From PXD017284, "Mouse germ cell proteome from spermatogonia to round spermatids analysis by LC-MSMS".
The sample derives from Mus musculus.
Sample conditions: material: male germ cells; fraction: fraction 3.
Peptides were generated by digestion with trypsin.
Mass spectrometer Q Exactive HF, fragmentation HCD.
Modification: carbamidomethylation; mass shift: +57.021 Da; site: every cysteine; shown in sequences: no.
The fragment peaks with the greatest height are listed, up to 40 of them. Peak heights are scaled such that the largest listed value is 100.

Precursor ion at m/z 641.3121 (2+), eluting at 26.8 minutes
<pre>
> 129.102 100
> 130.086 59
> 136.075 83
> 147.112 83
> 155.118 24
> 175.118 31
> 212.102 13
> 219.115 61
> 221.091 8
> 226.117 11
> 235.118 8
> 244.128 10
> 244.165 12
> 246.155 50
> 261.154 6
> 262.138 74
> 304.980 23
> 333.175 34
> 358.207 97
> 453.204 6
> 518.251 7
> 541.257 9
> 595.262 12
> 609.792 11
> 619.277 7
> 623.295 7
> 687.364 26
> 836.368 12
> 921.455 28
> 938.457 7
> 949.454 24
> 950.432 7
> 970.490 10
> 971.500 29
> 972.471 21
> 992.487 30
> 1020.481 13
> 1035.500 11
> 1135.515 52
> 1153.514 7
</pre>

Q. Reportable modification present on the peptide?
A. No, none.

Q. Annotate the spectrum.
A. 129.102: y1-H2O, 130.086: y1-NH3, 136.075: immonium Y, 147.112: y1, 221.091: b2, 244.128: y2-H2O, 262.138: y2, 333.175: y3, 541.257: internal PGSIAD, 595.262: b5, 687.364: y7, 836.368: b8, 921.455: a9, 949.454: b9, 992.487: a10, 1020.481: b10, 1135.515: b11

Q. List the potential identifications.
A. YGMSRPGSIADK (confidence 0.99)

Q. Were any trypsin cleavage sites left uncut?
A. It has none.

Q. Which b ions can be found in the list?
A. b2, b5, b8, b9, b10 and b11.

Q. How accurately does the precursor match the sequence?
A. Compared with the calculated m/z (641.3164), the error amounts to -6.8 ppm.